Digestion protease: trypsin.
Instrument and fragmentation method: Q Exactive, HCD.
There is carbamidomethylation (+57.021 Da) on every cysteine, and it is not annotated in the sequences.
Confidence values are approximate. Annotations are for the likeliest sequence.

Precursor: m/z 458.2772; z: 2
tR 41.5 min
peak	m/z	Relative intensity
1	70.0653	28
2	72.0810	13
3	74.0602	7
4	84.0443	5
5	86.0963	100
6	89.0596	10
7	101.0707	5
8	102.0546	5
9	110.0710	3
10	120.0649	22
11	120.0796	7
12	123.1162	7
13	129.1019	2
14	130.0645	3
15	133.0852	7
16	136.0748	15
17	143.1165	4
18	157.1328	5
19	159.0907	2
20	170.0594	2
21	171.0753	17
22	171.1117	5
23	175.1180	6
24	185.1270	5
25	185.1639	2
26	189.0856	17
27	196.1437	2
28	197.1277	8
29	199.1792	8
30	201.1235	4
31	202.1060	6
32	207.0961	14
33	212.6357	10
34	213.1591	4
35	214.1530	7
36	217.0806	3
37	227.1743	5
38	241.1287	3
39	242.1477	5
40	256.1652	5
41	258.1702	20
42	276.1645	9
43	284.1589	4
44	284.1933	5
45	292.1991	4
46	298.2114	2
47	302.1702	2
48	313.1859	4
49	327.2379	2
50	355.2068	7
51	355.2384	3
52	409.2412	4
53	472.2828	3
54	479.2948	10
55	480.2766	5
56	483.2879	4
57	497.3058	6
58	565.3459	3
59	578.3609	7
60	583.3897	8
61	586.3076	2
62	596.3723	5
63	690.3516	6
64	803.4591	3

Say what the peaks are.
72.0810 imm V, 74.0602 imm T, 84.0443 imm Q-NH3, 86.0963 imm L/I, 101.0707 a1, 102.0546 y1-H2O, 120.0649 y1, 143.1165 internal AV-CO, 157.1328 internal IA-CO, 171.1117 internal AV, 185.1270 internal IA, 185.1639 internal VL-CO, 189.0856 y2-H2O, 201.1235 internal LS, 207.0961 y2, 213.1591 internal VL, 214.1530 a2, 242.1477 b2, 256.1652 internal ALA, 284.1933 internal LAV, 298.2114 internal IAL, 302.1702 y3-H2O, 313.1859 b3, 409.2412 b4-NH3, 479.2948 b5-H2O, 480.2766 b5-NH3, 497.3058 b5, 578.3609 b6-H2O, 596.3723 b6

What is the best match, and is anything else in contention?
QIALAVLST (99%)

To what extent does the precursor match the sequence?
theoretical_mz=458.2791; error=-4.2 ppm.

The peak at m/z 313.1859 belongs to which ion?
The ion b3 accounts for m/z 313.1859: the first 3 residues (QIA), charge 1+.

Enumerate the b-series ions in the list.
b2, b3, b5 and b6.